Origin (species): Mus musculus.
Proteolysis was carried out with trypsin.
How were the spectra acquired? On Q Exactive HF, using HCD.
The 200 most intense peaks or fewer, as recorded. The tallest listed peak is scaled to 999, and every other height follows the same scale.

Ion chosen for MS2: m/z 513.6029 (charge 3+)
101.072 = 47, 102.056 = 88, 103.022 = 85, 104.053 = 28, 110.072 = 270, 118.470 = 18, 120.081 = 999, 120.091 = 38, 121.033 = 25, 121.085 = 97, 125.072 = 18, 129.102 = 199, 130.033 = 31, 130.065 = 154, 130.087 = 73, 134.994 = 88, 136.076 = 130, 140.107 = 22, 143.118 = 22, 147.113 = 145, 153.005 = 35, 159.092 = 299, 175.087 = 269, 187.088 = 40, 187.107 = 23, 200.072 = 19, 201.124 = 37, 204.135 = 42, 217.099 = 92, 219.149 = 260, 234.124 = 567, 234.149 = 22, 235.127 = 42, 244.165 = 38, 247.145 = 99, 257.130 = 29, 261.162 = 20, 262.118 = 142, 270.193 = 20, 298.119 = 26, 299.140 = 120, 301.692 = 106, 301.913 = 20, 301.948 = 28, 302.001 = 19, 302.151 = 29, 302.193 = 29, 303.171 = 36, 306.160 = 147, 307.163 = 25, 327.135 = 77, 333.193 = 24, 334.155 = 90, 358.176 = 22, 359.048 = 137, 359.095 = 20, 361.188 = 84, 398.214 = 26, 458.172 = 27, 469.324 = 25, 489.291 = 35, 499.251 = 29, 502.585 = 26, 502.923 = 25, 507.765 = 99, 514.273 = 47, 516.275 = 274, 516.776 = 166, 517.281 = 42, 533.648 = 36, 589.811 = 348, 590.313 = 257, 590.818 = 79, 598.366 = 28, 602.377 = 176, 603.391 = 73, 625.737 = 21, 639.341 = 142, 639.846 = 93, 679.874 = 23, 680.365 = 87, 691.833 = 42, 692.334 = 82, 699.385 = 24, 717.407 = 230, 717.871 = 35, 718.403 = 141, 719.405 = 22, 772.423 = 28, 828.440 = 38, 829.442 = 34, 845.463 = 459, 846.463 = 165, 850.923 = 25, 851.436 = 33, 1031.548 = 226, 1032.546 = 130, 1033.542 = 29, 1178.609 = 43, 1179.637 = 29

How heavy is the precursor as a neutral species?
Neutral mass = 3 × (m/z − 1.00728) = 1537.787 Da.

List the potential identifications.
NFVFWQDIRWK
Probability correct: 99%
Not ruled out: none

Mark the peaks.
147.113 = y1 | 333.193 = y2 | 489.291 = y3 | 602.377 = y4 | 301.692 = y4^2 | 717.407 = y5 | 845.463 = y6 | 1031.548 = y7 | 516.275 = y7^2 | 1178.609 = y8 | 589.811 = y8^2 | 639.341 = y9^2 | 262.118 = b2 | 361.188 = b3 | 129.102 = y1-18 | 130.087 = y1-17 | 699.385 = y5-18 | 828.440 = y6-17 | 507.765 = y7-17^2 | 234.124 = a2 | 219.149 = int FV-28 | 247.145 = int FV | 270.193 = int IR | 306.160 = int FW-28 | 334.155 = int FW | 101.072 = immonium Q | 120.081 = immonium F | 159.092 = immonium W | 121.085 = immonium F isotope | 235.127 = a2 isotope | 307.163 = int FW-28 isotope | 516.776 = y7^2 isotope | 517.281 = y7^2 2nd isotope | 590.313 = y8^2 isotope | 590.818 = y8^2 2nd isotope | 639.846 = y9^2 isotope | 829.442 = y6-17 isotope | 846.463 = y6 isotope | 1032.546 = y7 isotope | 1033.542 = y7 2nd isotope

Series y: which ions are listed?
y1, y2, y3, y4, y5, y6, y7, y8 and y9.

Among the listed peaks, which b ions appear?
b2 and b3.

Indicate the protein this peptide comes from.
Oxysterol-binding protein-related protein 6 (Osbpl6, Q8BXR9), residues 712 to 722.